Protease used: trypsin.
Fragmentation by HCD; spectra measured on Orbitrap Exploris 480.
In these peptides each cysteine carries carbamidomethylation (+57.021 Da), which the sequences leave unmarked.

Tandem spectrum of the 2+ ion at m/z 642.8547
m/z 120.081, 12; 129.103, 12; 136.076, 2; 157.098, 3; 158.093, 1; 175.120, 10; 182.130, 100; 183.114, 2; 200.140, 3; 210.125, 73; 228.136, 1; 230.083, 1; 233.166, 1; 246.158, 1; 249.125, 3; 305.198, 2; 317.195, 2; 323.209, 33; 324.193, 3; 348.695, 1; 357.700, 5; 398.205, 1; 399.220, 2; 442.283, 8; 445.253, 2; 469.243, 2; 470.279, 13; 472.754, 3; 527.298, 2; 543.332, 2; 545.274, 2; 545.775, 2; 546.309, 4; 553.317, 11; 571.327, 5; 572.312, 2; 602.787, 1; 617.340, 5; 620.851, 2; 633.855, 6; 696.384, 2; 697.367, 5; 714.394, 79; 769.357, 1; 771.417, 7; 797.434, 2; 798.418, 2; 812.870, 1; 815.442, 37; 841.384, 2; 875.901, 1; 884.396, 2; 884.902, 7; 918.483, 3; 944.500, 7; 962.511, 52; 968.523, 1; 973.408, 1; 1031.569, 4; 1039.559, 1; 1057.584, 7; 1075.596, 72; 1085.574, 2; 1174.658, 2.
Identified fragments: no assignments
Hits: no confident match
Precursor neutral mass: 1283.695 Da